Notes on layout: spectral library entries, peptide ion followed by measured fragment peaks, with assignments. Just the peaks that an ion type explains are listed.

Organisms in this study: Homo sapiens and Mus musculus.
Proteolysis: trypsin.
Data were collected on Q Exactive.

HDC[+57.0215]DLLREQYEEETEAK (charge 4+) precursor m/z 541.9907
835.362(8) y7
817.352(8) y7-H2O
730.313(12) b11(2+)
706.322(38) y6
688.310(9) y6-H2O
665.794(23) b10(2+)
584.263(87) b9(2+)
577.281(18) y5
559.271(9) y5-H2O
528.150(33) b4
520.235(12) b8(2+)
455.712(8) b7(2+)
448.239(22) y4
329.181(11) y3-H2O
253.092(24) b2
218.149(34) y2
147.112(19) y1
136.075(100) imm(Y)
130.086(9) y1-NH3
129.102(31) y1-H2O
110.071(42) imm(H)
102.055(61) imm(E)
Assignment confidence: near certain

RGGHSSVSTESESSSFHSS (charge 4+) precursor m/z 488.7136
738.299(32) y7
681.343(33) b7
651.271(20) y6
582.275(17) b6
564.244(26) y5
546.229(17) y5-H2O
543.252(17) b11(2+)
534.247(35) b11-H2O(2+)
499.735(24) b10(2+)
490.729(19) b10-H2O(2+)
477.210(10) y4
459.196(15) y4-H2O
426.208(46) b9-H2O(2+)
408.207(23) b4
384.690(34) b8(2+)
375.685(49) b8-H2O(2+)
372.168(14) internal-SFH
341.174(23) b7(2+)
332.169(27) b7-H2O(2+)
330.141(30) y3
312.128(19) y3-H2O
291.641(24) b6(2+)
285.132(17) internal-FH
282.635(33) b6-H2O(2+)
217.081(23) internal-ES
199.070(29) internal-ES-H2O
110.071(59) imm(H)
102.055(100) imm(E)
Assignment confidence: near certain

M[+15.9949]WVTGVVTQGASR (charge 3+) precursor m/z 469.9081
690.328(23) b6
626.327(13) b6-CH4SO
619.317(82) y6
591.255(16) b5
518.268(56) y5
501.244(24) y5-NH3
433.192(26) b3
390.210(100) y4
369.194(13) b3-CH4SO
334.123(20) b2
333.189(13) y3
306.127(15) a2
245.124(14) y2-NH3
175.119(46) y1
101.072(18) imm(Q)
Assignment confidence: near certain

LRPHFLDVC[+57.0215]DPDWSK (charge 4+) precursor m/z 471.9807
764.454(4) b6
651.369(9) b5
632.299(26) y5
610.292(4) internal-PHFLD
535.249(10) y4
504.302(26) b4
489.780(9) b8(2+)
486.197(4) internal-PDWS
440.243(100) b7(2+)
420.222(19) y3
382.730(11) b6(2+)
326.187(16) b5(2+)
316.654(14) y5(2+)
270.191(15) b2
253.165(18) b2-NH3
234.143(14) y2
213.085(15) internal-DP
175.118(16) b3-H2O(2+)
159.090(15) imm(W)
147.111(11) y1
133.042(14) imm(C(cam))
130.085(5) y1-NH3
129.102(31) y1-H2O
120.080(31) imm(F)
Assignment confidence: near certain